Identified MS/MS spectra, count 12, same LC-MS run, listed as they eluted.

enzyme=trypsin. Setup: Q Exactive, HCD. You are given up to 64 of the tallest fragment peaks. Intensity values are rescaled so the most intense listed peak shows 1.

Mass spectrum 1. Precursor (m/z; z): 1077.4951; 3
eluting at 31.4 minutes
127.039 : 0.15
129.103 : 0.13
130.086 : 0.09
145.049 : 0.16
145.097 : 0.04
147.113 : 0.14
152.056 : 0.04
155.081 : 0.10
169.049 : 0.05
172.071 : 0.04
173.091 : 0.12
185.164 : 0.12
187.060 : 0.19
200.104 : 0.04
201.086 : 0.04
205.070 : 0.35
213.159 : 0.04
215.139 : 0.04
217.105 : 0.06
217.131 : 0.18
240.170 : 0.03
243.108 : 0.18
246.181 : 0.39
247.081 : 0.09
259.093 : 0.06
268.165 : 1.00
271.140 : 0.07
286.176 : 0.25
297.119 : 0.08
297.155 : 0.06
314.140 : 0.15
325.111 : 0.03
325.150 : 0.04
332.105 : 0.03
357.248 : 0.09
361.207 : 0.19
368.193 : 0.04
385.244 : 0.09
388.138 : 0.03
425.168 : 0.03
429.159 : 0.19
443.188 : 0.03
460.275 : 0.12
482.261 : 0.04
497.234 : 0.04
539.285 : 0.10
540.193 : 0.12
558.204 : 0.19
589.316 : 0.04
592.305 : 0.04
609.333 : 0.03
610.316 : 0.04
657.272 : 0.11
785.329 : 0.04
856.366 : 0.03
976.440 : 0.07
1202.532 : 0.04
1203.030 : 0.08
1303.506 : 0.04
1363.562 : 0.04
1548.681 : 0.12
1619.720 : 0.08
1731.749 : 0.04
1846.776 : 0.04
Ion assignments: 147.113 y1 +K | 246.181 y2 +V | 361.207 y3 +D | 460.275 y4 +V | 589.316 y5 +E | 976.440 y8 +EEE | 1363.562 y11 +EEE | 1548.681 y13 +GK | 1619.720 y14 +A | 1202.532 y21 2+ | 173.091 b2 +AT | 286.176 b3 +I | 385.244 b4 +V | 129.103 y1-H2O | 130.086 y1-NH3 | 155.081 b2-H2O | 268.165 b3-H2O | 482.261 b5-NH3 | 539.285 b6-NH3 | 609.333 b7-H2O | 610.316 b7-NH3 | 145.097 a2 | 357.248 a4 | 172.071 int NG | 185.164 int IV-CO | 200.104 int QA | 201.086 int AE | 213.159 int IV | 215.139 int TI | 243.108 int NGA | 259.093 int EE | 271.140 int VNG | 332.105 int TDD | 429.159 int PTDD | 558.204 int PTDDE | 657.272 int PTDDEV | 1203.030 y21 2+ 13C
Peptide matches:
1. ATIVNGAAEPTDDEVQAGKEEEEEEEVDVK, probability 90%

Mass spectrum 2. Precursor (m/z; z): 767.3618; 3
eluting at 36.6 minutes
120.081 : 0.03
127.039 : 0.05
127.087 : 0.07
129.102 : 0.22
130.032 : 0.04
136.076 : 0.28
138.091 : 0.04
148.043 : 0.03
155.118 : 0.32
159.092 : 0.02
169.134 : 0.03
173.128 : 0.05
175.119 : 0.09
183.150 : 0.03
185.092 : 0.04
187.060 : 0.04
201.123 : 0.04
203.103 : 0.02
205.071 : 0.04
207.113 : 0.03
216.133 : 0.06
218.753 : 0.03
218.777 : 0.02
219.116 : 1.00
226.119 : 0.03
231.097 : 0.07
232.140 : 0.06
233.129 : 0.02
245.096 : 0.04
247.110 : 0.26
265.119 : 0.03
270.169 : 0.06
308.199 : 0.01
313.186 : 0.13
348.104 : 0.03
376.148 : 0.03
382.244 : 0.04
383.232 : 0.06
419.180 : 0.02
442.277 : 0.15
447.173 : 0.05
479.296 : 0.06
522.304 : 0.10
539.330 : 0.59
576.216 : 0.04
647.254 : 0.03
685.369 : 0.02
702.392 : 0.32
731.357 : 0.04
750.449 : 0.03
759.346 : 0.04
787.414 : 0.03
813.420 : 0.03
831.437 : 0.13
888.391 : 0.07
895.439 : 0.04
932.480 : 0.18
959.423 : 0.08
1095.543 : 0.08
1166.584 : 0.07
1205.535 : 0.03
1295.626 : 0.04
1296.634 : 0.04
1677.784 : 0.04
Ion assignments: 175.119 y1 +R | 232.140 y2 +G | 442.277 y4 +PL | 539.330 y5 +P | 270.169 y5 2+ | 702.392 y6 +Y | 831.437 y7 +E | 932.480 y8 +T | 1095.543 y9 +Y | 1166.584 y10 +A | 1295.626 y11 +E | 247.110 b2 +M[+15.9949]V | 1205.535 b11 | 522.304 y5-NH3 | 685.369 y6-NH3 | 813.420 y7-H2O | 1677.784 y15-CH4SO | 219.116 a2 | 185.092 int PS | 203.103 int TE-CO | 216.133 int SK | 231.097 int TE | 245.096 int PM[+15.9949] | 265.119 int YT | 308.199 int PPL | 313.186 int PSK | 348.104 int PM[+15.9949]C | 447.173 int PM[+15.9949]CV | 576.216 int PM[+15.9949]CVE | 647.254 int PM[+15.9949]CVEA | 136.076 immonium Y | 1296.634 y11 13C
Peptide matches:
1. M[+15.9949]VPSKPM[+15.9949]CVEAYTEYPPLGR, probability 90%

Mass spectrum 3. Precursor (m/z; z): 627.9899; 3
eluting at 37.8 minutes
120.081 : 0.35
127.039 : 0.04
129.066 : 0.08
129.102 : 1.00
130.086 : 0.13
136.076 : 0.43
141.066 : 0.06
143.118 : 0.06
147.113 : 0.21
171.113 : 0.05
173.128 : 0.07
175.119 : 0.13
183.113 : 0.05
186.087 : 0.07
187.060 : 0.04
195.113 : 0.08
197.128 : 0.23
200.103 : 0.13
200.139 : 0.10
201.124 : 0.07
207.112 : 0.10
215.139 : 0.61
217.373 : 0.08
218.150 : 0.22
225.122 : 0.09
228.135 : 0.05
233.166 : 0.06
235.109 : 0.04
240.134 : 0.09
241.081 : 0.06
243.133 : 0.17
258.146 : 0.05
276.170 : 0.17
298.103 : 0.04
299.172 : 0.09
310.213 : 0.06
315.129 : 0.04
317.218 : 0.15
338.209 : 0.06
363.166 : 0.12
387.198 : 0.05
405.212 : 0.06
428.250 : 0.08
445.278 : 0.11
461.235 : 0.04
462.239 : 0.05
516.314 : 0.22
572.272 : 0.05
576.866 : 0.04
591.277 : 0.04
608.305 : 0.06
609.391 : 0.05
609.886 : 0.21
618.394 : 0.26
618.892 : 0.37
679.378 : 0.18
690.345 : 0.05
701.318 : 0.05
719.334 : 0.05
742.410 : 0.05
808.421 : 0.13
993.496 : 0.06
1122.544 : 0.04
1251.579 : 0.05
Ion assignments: 147.113 y1 +K | 218.150 y2 +A | 317.218 y3 +V | 445.278 y4 +Q | 516.314 y5 +A | 679.378 y6 +Y | 808.421 y7 +E | 993.496 y9 +GQ | 1122.544 y10 +E | 1251.579 y11 +E | 690.345 y12 2+ +K | 243.133 b2 +EL | 129.102 y1-H2O | 130.086 y1-NH3 | 200.139 y2-H2O | 201.124 y2-NH3 | 428.250 y4-NH3 | 225.122 b2-H2O | 338.209 b3-H2O | 742.410 b6-H2O | 215.139 a2 | 143.118 int VA-CO | 171.113 int VA | 186.087 int GQ | 200.103 int AQ | 207.112 int YA-CO | 228.135 int QV | 235.109 int YA | 240.134 int KE-H2O | 258.146 int KE | 276.170 int FK | 299.172 int AQV | 315.129 int EGQ | 363.166 int YAQ | 405.212 int FKE | 120.081 immonium F | 136.076 immonium Y
Peptide matches:
1. ELIFKEEGQEYAQVAK, probability 99%

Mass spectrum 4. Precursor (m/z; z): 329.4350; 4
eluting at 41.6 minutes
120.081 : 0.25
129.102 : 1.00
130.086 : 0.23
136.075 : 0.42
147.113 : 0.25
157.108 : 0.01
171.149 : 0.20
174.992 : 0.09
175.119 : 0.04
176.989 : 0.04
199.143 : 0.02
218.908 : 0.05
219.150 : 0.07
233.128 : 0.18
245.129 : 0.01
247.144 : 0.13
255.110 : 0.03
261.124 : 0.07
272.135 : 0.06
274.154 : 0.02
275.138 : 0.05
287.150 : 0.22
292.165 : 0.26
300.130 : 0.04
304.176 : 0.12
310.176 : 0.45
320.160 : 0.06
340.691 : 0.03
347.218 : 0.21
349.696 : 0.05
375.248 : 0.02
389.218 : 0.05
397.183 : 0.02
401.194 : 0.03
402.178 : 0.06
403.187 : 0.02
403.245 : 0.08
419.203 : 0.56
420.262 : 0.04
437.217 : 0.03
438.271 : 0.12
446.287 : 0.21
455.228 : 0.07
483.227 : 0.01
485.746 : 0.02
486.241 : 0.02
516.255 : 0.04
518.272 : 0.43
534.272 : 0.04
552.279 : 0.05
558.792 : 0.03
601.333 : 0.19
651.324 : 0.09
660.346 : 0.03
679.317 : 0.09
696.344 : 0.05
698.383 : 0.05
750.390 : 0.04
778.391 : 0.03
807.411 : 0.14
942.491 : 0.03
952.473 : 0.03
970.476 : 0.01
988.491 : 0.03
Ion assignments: 147.113 y1 +K | 310.176 y2 +Y | 438.271 y3 +K | 601.333 y4 +Y | 698.383 y5 +P | 349.696 y5 2+ | 558.792 y8 2+ +FRD | 199.143 b2 +VV | 129.102 y1-H2O | 130.086 y1-NH3 | 292.165 y2-H2O | 420.262 y3-H2O | 171.149 a2 | 389.218 int PYK | 403.245 int VFR | 419.203 int FRD | 455.228 int YKY | 516.255 int FRDP | 518.272 int VFRD | 552.279 int PYKY | 120.081 immonium F | 136.075 immonium Y
Peptide matches:
1. VVFRDPYKYK, probability 99%

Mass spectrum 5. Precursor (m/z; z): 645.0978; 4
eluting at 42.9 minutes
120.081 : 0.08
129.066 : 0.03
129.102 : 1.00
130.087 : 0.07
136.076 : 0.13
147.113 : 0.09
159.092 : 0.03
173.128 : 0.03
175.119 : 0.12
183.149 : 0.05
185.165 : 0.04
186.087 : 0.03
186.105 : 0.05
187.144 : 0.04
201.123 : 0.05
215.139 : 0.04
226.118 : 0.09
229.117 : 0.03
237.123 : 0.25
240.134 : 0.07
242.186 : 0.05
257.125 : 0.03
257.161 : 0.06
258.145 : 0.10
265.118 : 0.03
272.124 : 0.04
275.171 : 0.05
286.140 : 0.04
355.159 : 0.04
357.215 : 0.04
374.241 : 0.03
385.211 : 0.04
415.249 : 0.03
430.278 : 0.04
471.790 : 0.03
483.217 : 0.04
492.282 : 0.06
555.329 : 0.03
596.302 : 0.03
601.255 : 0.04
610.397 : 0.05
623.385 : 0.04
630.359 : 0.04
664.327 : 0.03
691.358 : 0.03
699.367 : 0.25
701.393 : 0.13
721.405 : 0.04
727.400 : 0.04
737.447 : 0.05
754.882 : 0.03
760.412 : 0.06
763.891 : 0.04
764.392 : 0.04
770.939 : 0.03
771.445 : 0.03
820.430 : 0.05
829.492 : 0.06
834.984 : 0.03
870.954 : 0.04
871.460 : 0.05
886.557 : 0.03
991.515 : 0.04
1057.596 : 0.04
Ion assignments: 175.119 y1 +R | 430.278 y4 +VVG | 737.447 y7 +HAV | 699.367 y12 2+ | 763.891 y13 2+ +E | 820.430 y14 2+ +L | 870.954 y15 2+ +T | 242.186 b2 +IK | 754.882 y13-H2O 2+ | 630.359 b11-H2O 2+ | 136.076 immonium Y | 764.392 y13 2+ 13C | 871.460 y15 2+ 13C
Peptide matches:
1. IKPQEQLTLEPYERDHAVVVGR, probability 90%
Further peaks fit a co-eluting peptide: TYKVGDIVDIKANAAVQK, 3+, precursor 645.03. Ions: 147.113 y1 | 265.118 b2 | 275.171 y2 | 374.241 y3 | 492.282 b4 | 664.327 b6 | 701.393 y7 | 829.492 y8 | 991.515 b9 | 1057.596 y10

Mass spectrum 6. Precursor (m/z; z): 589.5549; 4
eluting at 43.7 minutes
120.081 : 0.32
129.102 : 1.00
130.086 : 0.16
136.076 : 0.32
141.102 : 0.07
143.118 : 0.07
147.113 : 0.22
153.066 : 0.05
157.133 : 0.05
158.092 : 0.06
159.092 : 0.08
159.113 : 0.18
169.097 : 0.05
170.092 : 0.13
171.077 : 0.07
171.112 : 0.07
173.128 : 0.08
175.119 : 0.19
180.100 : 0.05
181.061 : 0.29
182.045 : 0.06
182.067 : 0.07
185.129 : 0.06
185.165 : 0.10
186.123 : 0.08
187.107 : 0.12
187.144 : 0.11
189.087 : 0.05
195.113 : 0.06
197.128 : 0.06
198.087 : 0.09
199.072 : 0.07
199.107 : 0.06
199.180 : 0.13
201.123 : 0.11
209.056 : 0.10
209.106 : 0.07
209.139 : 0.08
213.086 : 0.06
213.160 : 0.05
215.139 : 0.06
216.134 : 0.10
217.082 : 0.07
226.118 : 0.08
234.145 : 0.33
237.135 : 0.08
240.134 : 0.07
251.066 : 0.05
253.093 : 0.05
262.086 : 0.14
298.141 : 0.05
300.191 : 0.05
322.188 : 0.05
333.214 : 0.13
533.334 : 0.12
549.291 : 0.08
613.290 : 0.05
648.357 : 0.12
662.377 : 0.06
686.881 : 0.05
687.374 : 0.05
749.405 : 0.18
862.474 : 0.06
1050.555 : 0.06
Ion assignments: 147.113 y1 +K | 234.145 y2 +S | 333.214 y3 +V | 533.334 y5 +SL | 648.357 y6 +D | 749.405 y7 +T | 686.881 y13 2+ | 262.086 b2 +NM[+15.9949] | 129.102 y1-H2O | 130.086 y1-NH3 | 216.134 y2-H2O | 215.139 y4-NH3 2+ | 198.087 b2-CH4SO | 300.191 int SVI | 322.188 int IAH
Peptide matches:
1. NM[+15.9949]SVIAHVDHGKSTLTDSLVSK, probability 90%

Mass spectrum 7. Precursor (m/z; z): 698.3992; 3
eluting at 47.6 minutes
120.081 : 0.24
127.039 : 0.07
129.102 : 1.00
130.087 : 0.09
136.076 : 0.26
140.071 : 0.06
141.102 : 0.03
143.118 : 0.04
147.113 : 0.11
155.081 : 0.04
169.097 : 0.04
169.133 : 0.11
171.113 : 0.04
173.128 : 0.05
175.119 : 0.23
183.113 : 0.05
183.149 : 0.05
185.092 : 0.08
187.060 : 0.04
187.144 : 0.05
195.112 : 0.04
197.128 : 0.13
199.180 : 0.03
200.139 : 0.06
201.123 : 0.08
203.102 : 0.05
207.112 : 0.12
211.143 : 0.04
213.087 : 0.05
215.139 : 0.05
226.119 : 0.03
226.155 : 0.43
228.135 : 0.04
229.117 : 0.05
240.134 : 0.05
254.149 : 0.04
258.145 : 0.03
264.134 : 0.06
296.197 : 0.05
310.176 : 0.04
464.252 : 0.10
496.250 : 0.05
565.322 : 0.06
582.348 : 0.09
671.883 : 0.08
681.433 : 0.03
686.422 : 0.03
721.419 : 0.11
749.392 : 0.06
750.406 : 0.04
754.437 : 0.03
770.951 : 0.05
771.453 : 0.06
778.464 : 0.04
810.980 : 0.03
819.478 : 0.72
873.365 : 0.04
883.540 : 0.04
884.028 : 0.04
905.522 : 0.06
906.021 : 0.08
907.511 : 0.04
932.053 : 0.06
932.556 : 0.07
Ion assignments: 175.119 y1 +R | 582.348 y5 | 754.437 y7 +TA | 671.883 y13 2+ | 721.419 y14 2+ +V | 770.951 y15 2+ +V | 819.478 y16 2+ +P | 932.053 y18 2+ +PK | 565.322 y5-NH3 | 907.511 y9-NH3 | 213.087 b2-H2O | 203.102 a2 | 296.197 int PVV | 120.081 immonium F | 771.453 y15 2+ 13C | 932.556 y18 2+ 13C
Peptide matches:
1. ETPKPVVSFIAGLTAPPGRR, probability 90%

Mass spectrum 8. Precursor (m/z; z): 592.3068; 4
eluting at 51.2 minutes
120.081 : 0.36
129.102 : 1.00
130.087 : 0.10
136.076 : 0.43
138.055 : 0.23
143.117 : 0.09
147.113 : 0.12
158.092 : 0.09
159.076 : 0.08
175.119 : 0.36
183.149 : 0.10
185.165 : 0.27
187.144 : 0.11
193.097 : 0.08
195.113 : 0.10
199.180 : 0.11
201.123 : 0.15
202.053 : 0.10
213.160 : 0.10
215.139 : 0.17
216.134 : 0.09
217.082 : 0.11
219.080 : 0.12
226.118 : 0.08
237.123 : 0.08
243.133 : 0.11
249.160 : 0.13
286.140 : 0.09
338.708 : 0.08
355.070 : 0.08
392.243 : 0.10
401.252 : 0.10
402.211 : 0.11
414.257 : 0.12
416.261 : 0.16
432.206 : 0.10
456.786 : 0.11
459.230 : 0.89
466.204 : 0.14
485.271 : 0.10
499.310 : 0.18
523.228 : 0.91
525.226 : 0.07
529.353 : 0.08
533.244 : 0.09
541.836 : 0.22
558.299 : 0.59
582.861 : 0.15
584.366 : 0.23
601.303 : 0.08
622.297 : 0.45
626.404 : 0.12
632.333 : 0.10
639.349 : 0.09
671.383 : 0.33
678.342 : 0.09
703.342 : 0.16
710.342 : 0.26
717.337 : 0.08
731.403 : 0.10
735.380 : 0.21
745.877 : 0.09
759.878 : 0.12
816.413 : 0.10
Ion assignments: 175.119 y1 +R | 466.204 y4 +GM[+15.9949]S | 523.228 y5 +G | 622.297 y6 +V | 735.380 y7 +L | 219.080 b2 +AM[+15.9949] | 703.342 b7 | 710.342 b14 2+ | 759.878 b15 2+ +V | 816.413 b16 2+ +I | 158.092 y1-NH3 | 402.211 y4-CH4SO | 459.230 y5-CH4SO | 558.299 y6-CH4SO | 671.383 y7-CH4SO | 639.349 b7-CH4SO | 286.140 int IGD | 432.206 int SKSE
Peptide matches:
1. AM[+15.9949]KDAGISKSEIGDVILVGGM[+15.9949]SR, probability 90%

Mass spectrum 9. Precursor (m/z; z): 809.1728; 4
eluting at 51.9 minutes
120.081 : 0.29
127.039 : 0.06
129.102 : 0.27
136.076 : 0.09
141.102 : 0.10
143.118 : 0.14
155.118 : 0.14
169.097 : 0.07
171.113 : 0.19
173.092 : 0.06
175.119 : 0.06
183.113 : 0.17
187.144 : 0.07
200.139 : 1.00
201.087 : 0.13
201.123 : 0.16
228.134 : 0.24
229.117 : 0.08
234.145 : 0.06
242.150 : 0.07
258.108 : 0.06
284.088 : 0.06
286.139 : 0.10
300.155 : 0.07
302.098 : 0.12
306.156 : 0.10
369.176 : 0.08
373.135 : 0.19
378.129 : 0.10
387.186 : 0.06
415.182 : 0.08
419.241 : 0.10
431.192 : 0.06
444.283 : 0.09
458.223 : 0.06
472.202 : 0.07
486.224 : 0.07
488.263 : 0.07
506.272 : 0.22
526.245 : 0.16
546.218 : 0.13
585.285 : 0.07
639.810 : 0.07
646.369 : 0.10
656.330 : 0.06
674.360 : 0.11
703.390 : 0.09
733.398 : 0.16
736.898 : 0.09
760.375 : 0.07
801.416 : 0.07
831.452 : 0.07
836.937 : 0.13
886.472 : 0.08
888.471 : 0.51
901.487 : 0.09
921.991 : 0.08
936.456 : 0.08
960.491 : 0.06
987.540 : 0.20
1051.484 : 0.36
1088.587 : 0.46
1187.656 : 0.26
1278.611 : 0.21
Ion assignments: 234.145 y2 +SK | 444.283 y4 +PL | 703.390 y6 +CR | 831.452 y7 +Q | 888.471 y8 +G | 987.540 y9 +V | 1088.587 y10 +T | 1187.656 y11 +V | 736.898 y14 2+ +GDI | 801.416 y15 2+ +E | 836.937 y16 2+ +A | 886.472 y17 2+ +V | 921.991 y18 2+ +A | 228.134 b2 +NI | 646.369 b6 | 733.398 b7 +S | 901.487 b9 +PA | 1278.611 b12 +FDD | 639.810 b12 2+ | 129.102 y1-H2O | 200.139 a2 | 141.102 int PA-CO | 143.118 int AV-CO | 169.097 int PA | 171.113 int AV | 173.092 int AE-CO | 183.113 int LS-H2O | 201.087 int AE | 201.123 int LS | 229.117 int DI | 242.150 int AVA | 258.108 int AEG | 284.088 int EGD-H2O | 286.139 int GDI | 300.155 int DIA | 302.098 int EGD | 306.156 int PAH | 373.135 int AEGD | 378.129 int FDD | 415.182 int DDIA | 419.241 int IPAH | 431.192 int PAFD | 506.272 int PAHLS | 546.218 int PAFDD | 120.081 immonium F
Peptide matches:
1. NIPAHLSPAFDDIAVAEGDIVTVGQCRPLSK, probability 90%

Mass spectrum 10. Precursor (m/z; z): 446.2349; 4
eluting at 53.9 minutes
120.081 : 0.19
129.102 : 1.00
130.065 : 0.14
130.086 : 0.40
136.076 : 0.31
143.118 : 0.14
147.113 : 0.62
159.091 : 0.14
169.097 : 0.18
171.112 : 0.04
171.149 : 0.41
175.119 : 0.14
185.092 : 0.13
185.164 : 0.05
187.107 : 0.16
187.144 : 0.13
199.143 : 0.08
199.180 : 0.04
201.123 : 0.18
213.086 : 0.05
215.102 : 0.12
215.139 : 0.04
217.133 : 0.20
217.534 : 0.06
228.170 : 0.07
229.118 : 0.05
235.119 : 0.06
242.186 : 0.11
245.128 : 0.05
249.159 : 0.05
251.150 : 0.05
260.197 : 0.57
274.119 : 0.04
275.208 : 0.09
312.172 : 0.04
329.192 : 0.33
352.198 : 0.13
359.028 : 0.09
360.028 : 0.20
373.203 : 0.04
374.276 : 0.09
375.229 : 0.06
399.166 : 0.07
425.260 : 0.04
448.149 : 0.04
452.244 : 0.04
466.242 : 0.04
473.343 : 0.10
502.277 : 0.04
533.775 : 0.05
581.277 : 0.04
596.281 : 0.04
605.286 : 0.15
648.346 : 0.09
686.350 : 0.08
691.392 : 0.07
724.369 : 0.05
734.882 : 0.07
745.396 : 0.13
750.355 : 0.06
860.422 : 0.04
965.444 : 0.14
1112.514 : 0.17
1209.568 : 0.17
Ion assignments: 147.113 y1 +K | 260.197 y2 +I | 375.229 y3 +D | 724.369 y5 +WY | 686.350 y10 2+ | 734.882 y11 2+ +P | 199.143 b2 +VV | 129.102 y1-H2O | 130.086 y1-NH3 | 242.186 y2-H2O | 171.149 a2 | 502.277 int PFTR | 745.396 int PFTRKD | 120.081 immonium F | 136.076 immonium Y | 159.091 immonium W
Peptide matches:
1. VVDPFTRKDWYDIK, probability 99%

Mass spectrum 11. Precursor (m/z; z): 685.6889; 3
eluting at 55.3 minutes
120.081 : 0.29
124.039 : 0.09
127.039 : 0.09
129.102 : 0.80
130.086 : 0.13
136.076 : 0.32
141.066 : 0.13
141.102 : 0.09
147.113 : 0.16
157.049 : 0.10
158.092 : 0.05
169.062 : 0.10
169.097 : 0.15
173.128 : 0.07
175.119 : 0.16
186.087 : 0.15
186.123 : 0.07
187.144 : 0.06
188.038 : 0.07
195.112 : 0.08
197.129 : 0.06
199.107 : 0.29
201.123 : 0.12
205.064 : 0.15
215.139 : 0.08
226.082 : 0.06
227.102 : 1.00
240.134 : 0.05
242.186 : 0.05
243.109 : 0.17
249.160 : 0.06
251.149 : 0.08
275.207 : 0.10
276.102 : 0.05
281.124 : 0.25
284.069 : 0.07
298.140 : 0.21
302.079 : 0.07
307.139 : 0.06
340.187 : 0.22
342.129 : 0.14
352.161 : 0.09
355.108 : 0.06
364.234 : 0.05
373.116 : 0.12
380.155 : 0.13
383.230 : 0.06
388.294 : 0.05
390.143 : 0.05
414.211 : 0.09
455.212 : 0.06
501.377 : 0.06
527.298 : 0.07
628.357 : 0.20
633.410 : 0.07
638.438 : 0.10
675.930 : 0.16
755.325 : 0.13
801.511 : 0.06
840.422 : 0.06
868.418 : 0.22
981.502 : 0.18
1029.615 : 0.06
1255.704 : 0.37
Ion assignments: 147.113 y1 +K | 275.207 y2 +K | 388.294 y3 +I | 501.377 y4 +L | 638.438 y5 +H | 801.511 y6 +Y | 1029.615 y8 +DL | 1255.704 y10 +PE | 628.357 y10 2+ | 186.087 b2 +AN | 243.109 b3 +G | 390.143 b4 +M[+15.9949] | 129.102 y1-H2O | 130.086 y1-NH3 | 169.062 b2-NH3 | 226.082 b3-NH3 | 373.116 b4-NH3 | 158.092 a2 | 276.102 int GM[+15.9949]A | 298.140 int APE | 340.187 int PEI | 342.129 int PED | 364.234 int HLI | 414.211 int LYH | 455.212 int IPED | 527.298 int LYHL | 136.076 immonium Y
Peptide matches:
1. ANGM[+15.9949]APEIPEDLYHLIKK, probability 99%

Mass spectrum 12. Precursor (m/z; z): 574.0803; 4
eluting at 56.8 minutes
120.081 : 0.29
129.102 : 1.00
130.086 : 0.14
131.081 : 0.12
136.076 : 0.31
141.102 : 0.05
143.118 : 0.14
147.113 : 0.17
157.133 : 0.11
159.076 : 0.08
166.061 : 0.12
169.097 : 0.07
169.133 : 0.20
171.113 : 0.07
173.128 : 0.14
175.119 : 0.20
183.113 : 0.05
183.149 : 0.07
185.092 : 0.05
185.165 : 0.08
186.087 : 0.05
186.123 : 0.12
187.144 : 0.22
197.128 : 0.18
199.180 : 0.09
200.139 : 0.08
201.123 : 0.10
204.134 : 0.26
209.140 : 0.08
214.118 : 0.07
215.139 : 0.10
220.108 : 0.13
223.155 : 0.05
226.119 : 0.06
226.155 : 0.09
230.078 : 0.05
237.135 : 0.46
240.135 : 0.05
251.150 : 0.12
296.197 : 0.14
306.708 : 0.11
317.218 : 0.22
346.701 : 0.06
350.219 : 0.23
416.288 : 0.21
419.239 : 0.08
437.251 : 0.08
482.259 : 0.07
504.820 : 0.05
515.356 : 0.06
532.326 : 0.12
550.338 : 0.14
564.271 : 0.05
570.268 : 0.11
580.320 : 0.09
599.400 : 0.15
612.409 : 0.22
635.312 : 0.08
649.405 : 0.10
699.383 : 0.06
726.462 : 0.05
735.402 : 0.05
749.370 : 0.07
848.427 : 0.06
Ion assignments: 147.113 y1 +K | 204.134 y2 +G | 317.218 y3 +L | 416.288 y4 +V | 515.356 y5 +V | 612.409 y6 +P | 306.708 y6 2+ | 237.135 b2 +VH | 350.219 b3 +L | 437.251 b4 +S | 550.338 b5 +L | 649.405 b6 +V | 699.383 b13 2+ | 129.102 y1-H2O | 130.086 y1-NH3 | 186.123 y2-H2O | 419.239 b4-H2O | 532.326 b5-H2O | 209.140 a2 | 296.197 int PVV | 635.312 int PSHLEA
Peptide matches:
1. VHLSLVANPSHLEAVNPVVLGK, probability 99%